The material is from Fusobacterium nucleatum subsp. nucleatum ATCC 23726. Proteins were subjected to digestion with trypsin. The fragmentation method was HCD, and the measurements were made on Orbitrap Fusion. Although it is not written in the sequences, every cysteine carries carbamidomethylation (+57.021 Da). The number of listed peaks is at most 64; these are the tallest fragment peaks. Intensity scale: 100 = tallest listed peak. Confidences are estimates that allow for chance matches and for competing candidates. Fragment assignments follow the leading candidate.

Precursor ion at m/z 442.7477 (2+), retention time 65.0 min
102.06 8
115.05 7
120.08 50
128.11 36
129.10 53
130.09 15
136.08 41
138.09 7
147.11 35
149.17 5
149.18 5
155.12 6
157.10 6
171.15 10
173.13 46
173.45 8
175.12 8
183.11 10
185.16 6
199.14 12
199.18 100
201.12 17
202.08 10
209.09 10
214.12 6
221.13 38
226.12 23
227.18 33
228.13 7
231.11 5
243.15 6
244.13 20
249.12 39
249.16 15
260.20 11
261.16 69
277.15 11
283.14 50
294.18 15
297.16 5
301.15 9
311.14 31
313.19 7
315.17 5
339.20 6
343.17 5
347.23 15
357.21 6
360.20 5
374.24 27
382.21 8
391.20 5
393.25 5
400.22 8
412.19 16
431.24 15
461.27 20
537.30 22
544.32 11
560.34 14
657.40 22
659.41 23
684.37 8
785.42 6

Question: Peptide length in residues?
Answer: 7 residues in total.

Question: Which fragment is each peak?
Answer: 147.11 = y1 +K; 261.16 = y2 +N; 374.24 = y3 +L; 537.30 = y4 +Y; 684.37 = y5 +F; 785.42 = y6 +T; 201.12 = b2 +VT; 129.10 = y1-H2O; 130.09 = y1-NH3; 243.15 = y2-H2O; 244.13 = y2-NH3; 357.21 = y3-NH3; 183.11 = b2-H2O; 173.13 = a2; 391.20 = int YLN; 412.19 = int TFY; 120.08 = imm F; 136.08 = imm Y

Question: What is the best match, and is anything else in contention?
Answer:
1) VTFYLNK [confident]
Probably mixed in: IILIAGGAR (2+), giving 175.12 = y1; 227.18 = b2; 360.20 = y4; 431.24 = y5; 544.32 = y6; 657.40 = y7